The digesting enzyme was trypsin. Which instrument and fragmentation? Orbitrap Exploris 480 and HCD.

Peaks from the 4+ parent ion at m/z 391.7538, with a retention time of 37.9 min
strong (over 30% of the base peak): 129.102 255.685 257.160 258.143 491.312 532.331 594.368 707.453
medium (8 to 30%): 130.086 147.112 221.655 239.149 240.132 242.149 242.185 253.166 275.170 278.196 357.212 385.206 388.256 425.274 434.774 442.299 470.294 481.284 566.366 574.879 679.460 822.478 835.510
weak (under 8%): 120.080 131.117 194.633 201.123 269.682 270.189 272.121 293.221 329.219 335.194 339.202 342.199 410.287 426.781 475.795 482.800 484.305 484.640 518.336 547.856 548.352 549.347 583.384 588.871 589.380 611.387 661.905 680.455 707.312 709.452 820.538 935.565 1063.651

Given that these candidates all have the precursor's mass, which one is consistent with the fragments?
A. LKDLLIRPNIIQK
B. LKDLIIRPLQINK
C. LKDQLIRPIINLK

A, LKDLLIRPNIIQK. A count of matched b and y ions gives 18 for A, 12 for B and 7 for C.

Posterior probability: 99%
Explained peaks:
  129.102 y1-H2O+
  130.086 y1-NH3+
  147.112 y1+
  194.633 y3++
  242.149 internal IQ
  242.185 b2+
  257.160 y2-H2O+
  258.143 y2-NH3+
  270.189 internal IR
  275.170 y2+
  329.219 a3+
  339.202 b3-H2O+
  342.199 internal DLL
  357.212 b3+
  388.256 y3+
  426.781 b7++
  434.774 y7++
  442.299 a4+
  470.294 b4+
  481.284 internal IRPN
  482.800 y8-NH3++
  484.305 y12+++
  484.640 y12+++ M+1
  491.312 y8++
  532.331 b9++
  547.856 y9++
  566.366 b5-NH3+
  583.384 b5+
  588.871 b10++
  661.905 y11++
  709.452 b12++
  1063.651 b9+